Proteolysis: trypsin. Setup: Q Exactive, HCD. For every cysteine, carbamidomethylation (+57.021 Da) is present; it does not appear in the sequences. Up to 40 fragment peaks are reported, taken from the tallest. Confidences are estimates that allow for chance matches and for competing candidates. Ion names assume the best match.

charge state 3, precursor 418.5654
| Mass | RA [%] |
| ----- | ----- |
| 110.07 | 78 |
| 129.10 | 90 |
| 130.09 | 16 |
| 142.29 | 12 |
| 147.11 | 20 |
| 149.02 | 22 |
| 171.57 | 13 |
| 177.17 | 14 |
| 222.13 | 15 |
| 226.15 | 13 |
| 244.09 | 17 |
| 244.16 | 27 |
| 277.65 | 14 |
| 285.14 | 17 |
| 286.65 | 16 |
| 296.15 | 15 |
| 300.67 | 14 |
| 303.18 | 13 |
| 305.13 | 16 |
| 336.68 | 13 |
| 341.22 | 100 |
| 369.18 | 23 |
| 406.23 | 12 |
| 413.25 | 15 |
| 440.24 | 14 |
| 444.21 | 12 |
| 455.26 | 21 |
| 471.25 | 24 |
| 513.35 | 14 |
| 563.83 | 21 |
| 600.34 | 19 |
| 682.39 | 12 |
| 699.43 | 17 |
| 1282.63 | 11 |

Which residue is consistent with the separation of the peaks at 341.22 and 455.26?
Between the peaks lies a gap of 114.04, matching asparagine (N), for which the residue mass is 114.04.

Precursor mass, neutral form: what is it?
Using (m/z − 1.00728) × 3, the mass is 1252.674 Da.

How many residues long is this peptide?
It has 11 residues.

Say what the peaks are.
147.11 (y1 +K), 244.16 (y2 +P), 341.22 (y3 +P), 455.26 (y4 +N), 682.39 (y6 +QV), 471.25 (b4), 286.65 (b5++ +T), 129.10 (y1-H2O), 130.09 (y1-NH3), 226.15 (y2-H2O), 277.65 (b5-H2O++), 444.21 (internal DQVT)

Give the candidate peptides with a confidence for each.
KDQVTQVNPPK, probability 0.99

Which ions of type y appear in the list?
y1, y2, y3, y4 and y6.

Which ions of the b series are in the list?
b4 and b5.

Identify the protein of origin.
Myosin heavy chain, muscle (PSYICH_LOCUS1747, A0A9P0CBR1), residues 75 to 85.

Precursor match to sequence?
Calculated m/z: 418.5665; error: -2.5 ppm.